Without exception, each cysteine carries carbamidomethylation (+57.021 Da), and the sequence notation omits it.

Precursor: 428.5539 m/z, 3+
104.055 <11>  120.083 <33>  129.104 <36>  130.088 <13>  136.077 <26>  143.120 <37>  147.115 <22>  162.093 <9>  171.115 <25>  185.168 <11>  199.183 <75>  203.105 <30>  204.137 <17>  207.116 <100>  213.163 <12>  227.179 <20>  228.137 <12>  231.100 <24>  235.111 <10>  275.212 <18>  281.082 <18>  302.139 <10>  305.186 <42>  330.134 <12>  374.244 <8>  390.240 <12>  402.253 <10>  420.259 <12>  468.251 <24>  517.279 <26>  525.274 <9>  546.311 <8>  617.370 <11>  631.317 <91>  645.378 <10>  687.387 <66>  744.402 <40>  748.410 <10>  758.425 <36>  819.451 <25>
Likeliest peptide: SFTEAMNIDKK (prob. 99%)
Modifications: none; Calculated monoisotopic mass: 1282.6227 Da; Mass error: +13.3 ppm; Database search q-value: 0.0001
Peak labels:
y1+ 147.115
y2+ 275.212
y3+ 390.240
y5+ 617.370
y6+ 748.410
y7+ 819.451
y9++ 525.274
b2+ 235.111
y1-H2O+ 129.104
y1-NH3+ 130.088
a2+ 207.116
int(TEA) 302.139
imm. M 104.055
imm. F 120.083
Likely also present: ILYYTGK (2+), giving y2+ 204.137, b2+ 227.179, y3+ 305.186, y4+ 468.251, y5+ 631.317, y6+ 744.402

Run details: Conditions of this sample: material: bacterial cells; medium: meat simulation medium; time: exponential growth phase. enzyme=trypsin. Measured on Q Exactive HF-X (HCD).